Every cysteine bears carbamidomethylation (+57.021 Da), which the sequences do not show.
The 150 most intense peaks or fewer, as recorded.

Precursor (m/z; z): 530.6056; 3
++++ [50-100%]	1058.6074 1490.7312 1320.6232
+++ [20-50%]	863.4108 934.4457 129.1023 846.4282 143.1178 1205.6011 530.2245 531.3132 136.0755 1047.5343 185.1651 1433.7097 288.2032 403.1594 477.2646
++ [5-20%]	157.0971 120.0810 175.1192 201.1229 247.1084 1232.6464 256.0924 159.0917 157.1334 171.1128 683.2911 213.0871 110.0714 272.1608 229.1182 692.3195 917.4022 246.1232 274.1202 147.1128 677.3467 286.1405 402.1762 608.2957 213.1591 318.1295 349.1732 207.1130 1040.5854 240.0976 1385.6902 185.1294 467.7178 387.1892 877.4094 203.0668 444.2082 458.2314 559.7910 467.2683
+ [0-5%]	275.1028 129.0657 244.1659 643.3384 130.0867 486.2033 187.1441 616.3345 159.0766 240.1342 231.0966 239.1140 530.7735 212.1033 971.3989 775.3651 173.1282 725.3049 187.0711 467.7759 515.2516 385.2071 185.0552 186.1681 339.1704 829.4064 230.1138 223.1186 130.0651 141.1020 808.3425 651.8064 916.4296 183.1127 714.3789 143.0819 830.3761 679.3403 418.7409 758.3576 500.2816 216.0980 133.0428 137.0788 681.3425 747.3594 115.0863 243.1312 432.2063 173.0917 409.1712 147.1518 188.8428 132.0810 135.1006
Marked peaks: a2 at 129.1023 | b2 at 157.0971 | y2-18 at 203.0668 | internal SAL at 272.1608 | internal GID at 286.1405 | y3 at 349.1732 | b4 at 385.2071 | internal IDSA at 387.1892 | y8^2 at 432.2063 | y4 at 477.2646 | y11^2 at 559.7910 | y13-18^2 at 651.8064 | y6 at 677.3467 | y8 at 863.4108 | y9-18 at 916.4296 | y9 at 934.4457 | y10 at 1047.5343 | y12 at 1205.6011 | y13 at 1320.6232 | y14 at 1433.7097 | y15 at 1490.7312
Putative IDs:
1. VGIDSALAGEAEKKDS (99%)
Share of listed intensity explained: 35%
Backbone bonds with an ion: 11 of 15
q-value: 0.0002
Observed mass: 1588.795 Da
Order not shown by the fragments: G9-E10, A11-E12, K14-S16

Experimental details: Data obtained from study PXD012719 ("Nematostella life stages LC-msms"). The biological source of the sample is Nematostella vectensis. The protease used was trypsin. Source instrument: Q Exactive. The software merged each recognised isotope cluster into one peak at charge 1.